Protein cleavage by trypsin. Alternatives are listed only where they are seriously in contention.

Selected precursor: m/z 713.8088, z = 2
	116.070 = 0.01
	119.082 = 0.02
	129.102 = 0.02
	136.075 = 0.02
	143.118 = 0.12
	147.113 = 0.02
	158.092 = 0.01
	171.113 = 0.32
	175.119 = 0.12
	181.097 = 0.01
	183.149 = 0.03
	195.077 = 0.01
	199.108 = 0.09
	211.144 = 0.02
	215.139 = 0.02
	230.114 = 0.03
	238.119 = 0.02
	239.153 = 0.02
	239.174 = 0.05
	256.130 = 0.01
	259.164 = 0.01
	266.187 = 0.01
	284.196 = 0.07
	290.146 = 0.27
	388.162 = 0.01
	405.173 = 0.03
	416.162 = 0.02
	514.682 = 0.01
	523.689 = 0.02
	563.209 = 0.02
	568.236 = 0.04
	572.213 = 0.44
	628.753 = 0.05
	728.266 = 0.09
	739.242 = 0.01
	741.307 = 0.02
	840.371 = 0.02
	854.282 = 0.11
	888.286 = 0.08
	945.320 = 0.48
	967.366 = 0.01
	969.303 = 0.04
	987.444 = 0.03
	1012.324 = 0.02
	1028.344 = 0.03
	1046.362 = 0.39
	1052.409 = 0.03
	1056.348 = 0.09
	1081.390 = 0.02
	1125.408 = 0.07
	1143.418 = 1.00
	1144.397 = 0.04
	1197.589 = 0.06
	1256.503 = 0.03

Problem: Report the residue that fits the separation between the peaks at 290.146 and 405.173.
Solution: The peaks are 115.027 apart, matching aspartate (D) with residue mass 115.027.

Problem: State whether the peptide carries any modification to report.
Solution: Yes, it is modified: carbamidomethylation on C7 and carbamidomethylation on C8.

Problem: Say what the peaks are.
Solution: Imm-Y at 136.075, a2 at 143.118, y1-NH3 at 158.092, b2 at 171.113, y1 at 175.119, internal-PT-H2O at 181.097, internal-LP-CO at 183.149, internal-PT at 199.108, internal-LP at 211.144, internal-PTG-H2O at 238.119, internal-PTG at 256.130, b3-H2O at 266.187, b3 at 284.196, y2 at 290.146, y3 at 405.173, internal-PTGC[Carbamidomethyl] at 416.162, y8-H2O++ at 514.682, y8++ at 523.689, y9-H2O++ at 563.209, y4 at 568.236, y9++ at 572.213, y10++ at 628.753, y5 at 728.266, y7 at 945.320, y8 at 1046.362, y9-H2O at 1125.408, y9 at 1143.418, y10 at 1256.503

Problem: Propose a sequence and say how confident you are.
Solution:
  GLLPTGC[Carbamidomethyl]C[Carbamidomethyl]YDDR [99%]

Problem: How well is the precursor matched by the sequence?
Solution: Since the calculated m/z is 713.8081, the error works out to +1.0 ppm.

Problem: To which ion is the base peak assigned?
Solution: The annotation at m/z 1143.418 is y9, which stands for the last 9 residues (PTGCCYDDR), charge 1+.

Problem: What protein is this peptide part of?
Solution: Histone deacetylase (SMACR_06205, A0A8S8ZMJ7), residues 70 to 81.